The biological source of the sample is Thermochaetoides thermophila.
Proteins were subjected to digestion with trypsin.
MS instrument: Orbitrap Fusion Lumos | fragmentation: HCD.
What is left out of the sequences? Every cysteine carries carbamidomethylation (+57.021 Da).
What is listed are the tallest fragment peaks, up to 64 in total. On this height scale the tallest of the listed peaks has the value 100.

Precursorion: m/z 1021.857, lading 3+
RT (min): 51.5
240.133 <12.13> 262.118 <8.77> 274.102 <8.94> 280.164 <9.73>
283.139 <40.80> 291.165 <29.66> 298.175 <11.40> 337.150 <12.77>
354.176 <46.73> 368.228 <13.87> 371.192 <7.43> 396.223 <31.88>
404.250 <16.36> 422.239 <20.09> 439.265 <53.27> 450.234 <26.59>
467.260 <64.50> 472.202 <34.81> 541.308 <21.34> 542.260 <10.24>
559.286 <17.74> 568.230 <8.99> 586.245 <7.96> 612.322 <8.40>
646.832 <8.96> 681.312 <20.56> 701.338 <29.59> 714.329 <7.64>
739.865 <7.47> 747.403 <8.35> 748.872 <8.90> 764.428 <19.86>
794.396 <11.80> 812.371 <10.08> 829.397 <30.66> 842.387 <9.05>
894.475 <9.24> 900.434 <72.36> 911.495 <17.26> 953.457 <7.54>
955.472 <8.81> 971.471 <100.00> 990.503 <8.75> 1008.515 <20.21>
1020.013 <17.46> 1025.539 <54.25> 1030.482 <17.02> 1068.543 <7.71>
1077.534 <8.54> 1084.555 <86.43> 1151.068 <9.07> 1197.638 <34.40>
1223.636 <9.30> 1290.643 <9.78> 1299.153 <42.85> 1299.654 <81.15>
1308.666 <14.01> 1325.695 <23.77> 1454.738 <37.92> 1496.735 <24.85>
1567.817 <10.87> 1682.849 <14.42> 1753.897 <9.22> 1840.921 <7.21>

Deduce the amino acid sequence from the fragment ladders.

The precursor at m/z 1021.857, charge 3+, has a neutral mass of 3062.549 Da.

y series, read from the C-terminus, starting from water plus a proton (19.018):
y ion 291.165: +272.147 = a gap that this step does not resolve
y ion 404.250: +113.085 = L/I
y ion 541.308: +137.058 = H
y ion 701.338: +160.030 = C(+57.02)
y ion 829.397: +128.059 = Q
y ion 900.434: +71.037 = A
y ion 971.471: +71.037 = A
y ion 1084.555: +113.084 = L/I
y ion 1197.638: +113.083 = L/I
y ion 1325.695: +128.057 = Q
y ion 1454.738: +129.043 = E
y ion 1567.817: +113.079 = L/I
y ion 1682.849: +115.032 = D
y ion 1753.897: +71.048 = A
y ion 1840.921: +87.024 = S
How far from the last y ion to MH+? 1222.64 = a gap that this step does not resolve

In the b series, reading runs from the N-terminus and begins at a proton (1.007):
b ion 240.133: +239.126 = a gap that this step does not resolve
b ion 354.176: +114.043 = N
b ion 467.260: +113.084 = L/I
b ion 764.428: +297.168 = a gap that this step does not resolve
b ion 911.495: +147.067 = F
b ion 1025.539: +114.044 = N
b ion 1223.636: +198.097 = a mass that would fit P + T
b ion 1496.735: +273.099 = a mass that would fit C(+57.02) + L/I, or S + W

So far the sequence reads [239.126]NL[297.168]FN[198.097]SADLEQLLAAQCHL[272.147], with masses in place of the unread parts. L = Leu or Ile.

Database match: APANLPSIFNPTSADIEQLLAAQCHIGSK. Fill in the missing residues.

239.126 = APA (calculated 239.127)
297.168 = PSI (calculated 297.169)
198.097 = PT (calculated 198.100)
272.147 = GSK (calculated 272.148)
Total: 3062.550 Da calculated, 3062.549 Da from the precursor.

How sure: 0.98
Peak assignments:
291.17	y3+ +GSK
404.25	y4+ +I
541.31	y5+ +H
701.34	y6+ +C
829.40	y7+ +Q
900.43	y8+ +A
971.47	y9+ +A
1084.56	y10+ +L
1197.64	y11+ +L
1325.70	y12+ +Q
1454.74	y13+ +E
1567.82	y14+ +I
1682.85	y15+ +D
1753.90	y16+ +A
1840.92	y17+ +S
1020.01	y19++ +PT
1299.15	y24++
240.13	b3+ +APA
354.18	b4+ +N
467.26	b5+ +L
764.43	b8+ +PSI
911.50	b9+ +F
1025.54	b10+ +N
1223.64	b12+ +PT
1496.74	b15+ +SAD
812.37	y7-NH3+
953.46	y9-H2O+
1308.67	y12-NH3+
1290.64	y24-NH3++
337.15	b4-NH3+
450.23	b5-NH3+
747.40	b8-NH3+
894.48	b9-NH3+
1008.52	b10-NH3+
439.27	a5+
262.12	internal-FN
274.10	internal-SAD
280.16	internal-LPS-H2O
283.14	internal-PAN
298.18	internal-LPS
371.19	internal-IEQ
396.22	internal-PANL
472.20	internal-PTSAD
559.29	internal-PSIFN
1299.65	y24++ 13C